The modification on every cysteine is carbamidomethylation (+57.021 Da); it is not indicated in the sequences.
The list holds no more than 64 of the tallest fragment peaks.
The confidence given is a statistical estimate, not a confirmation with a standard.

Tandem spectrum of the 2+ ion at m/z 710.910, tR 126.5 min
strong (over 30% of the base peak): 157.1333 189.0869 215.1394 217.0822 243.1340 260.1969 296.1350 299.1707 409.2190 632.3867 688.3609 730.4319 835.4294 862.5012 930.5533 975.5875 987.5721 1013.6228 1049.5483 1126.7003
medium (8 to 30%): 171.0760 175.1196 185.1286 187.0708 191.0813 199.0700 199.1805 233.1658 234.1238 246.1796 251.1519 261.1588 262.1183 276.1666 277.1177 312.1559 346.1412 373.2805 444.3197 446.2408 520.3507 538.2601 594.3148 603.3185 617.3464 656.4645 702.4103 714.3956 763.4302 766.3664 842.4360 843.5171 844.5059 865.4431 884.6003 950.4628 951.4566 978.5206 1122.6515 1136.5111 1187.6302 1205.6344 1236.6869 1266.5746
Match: ALNFLVNEFLLK
Match confidence: 99%
Modified residues: none
Bond coverage: 8 of 11
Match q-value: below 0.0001
Observed mass: 1419.805 Da
Order taken from the database: A1-L2, N7-E8, L11-K12
Fragment ions: 157.1333: a2, 862.5012: y7, 299.1707: b3, 260.1969: y2, 975.5875: y8, 185.1286: b2, 763.4302: y6, 1122.6515: y9, 373.2805: y3, 1236.6869: y10, 446.2408: b4, 520.3507: y4

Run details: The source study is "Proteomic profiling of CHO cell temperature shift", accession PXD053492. Material from Cricetulus griseus was analysed. Experimental condition: strain: CHO-K1 (monoclonal antibody producing); material: cells; medium: SFM-II; treatment: 37 °C (no shift). The proteins had been digested by trypsin. The instrument in this experiment was Orbitrap Eclipse; ions were fragmented by HCD.